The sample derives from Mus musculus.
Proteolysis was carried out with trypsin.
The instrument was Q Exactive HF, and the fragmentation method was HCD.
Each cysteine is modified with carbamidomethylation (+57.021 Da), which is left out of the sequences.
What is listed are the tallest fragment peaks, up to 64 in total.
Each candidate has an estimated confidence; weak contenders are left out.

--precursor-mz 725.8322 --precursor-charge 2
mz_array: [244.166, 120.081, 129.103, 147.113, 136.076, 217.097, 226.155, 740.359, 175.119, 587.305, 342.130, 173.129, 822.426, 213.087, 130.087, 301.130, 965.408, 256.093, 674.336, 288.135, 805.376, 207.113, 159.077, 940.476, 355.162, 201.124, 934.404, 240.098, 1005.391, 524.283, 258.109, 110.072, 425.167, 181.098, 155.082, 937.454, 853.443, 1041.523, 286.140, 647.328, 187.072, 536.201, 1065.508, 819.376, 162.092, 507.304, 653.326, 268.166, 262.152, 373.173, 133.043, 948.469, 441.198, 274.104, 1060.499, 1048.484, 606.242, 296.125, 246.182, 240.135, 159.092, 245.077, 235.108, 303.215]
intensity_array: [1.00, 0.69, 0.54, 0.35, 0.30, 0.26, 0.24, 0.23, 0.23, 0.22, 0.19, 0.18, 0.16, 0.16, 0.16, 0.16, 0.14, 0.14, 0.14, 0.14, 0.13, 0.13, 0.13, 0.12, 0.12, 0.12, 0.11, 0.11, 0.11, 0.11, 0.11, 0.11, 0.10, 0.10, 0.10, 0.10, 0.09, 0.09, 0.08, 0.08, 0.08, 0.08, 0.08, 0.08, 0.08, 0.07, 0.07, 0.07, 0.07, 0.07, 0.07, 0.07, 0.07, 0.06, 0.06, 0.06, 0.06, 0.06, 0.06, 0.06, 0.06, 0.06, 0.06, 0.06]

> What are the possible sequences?
1) GDLSLCMSPDEVK (confidence 99%)

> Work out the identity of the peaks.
{"129.103": "y1-H2O", "130.087": "y1-NH3", "133.043": "Imm-C(cam)", "147.113": "y1", "246.182": "y2", "286.140": "b3", "355.162": "b4-H2O", "373.173": "b4", "587.305": "y5", "674.336": "y6", "805.376": "y7", "965.408": "y8"}

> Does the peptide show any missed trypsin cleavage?
No missed cleavages.

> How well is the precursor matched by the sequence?
Computed m/z 725.8313, giving +1.3 ppm error.